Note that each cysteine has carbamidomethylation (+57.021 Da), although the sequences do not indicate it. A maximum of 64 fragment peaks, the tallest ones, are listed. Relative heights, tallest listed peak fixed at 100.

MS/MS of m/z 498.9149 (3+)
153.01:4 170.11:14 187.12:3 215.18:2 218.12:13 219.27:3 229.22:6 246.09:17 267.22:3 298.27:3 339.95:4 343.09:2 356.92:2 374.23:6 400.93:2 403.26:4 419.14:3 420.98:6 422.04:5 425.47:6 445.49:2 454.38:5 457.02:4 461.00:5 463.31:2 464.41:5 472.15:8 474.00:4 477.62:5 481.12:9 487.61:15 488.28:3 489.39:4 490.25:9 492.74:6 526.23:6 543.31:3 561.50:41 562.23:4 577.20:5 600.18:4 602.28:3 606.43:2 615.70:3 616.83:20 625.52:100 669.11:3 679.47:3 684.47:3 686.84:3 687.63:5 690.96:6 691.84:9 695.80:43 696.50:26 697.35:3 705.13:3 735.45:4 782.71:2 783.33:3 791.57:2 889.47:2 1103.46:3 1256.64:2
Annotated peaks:
267.22  y2
679.47  y5
454.38  y7^2+
561.50  y9^2+
625.52  y10^2+
690.96  y11^2+
246.09  b2
374.23  b3
489.39  b4
229.22  b2-NH3
218.12  a2
Proposed sequence: NMQDVVEDYK[Label:13C(6)]NK[Label:13C(6)]
Reliability: firm
Formula: C50[13C]12H99N17O23S; Calculated monoisotopic mass: 1493.7223 Da; Intensity explained: 40%; Protein match: Keratin, type II cytoskeletal 1b (Krt77, Q6IFZ6); Protein positions: 245-256; Protein's organism: Mus musculus; Order taken from the database: V6-E7, D8-K10, N11-K12

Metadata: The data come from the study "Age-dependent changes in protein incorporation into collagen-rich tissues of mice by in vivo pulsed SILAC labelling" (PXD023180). The sample comes from Mus musculus. Conditions of this sample: treatment: pulsed SILAC heavy lysine diet. The proteins underwent trypsin digestion. MS2 fragmentation method: CID. Fragment m/z values are accurate only to about 0.5.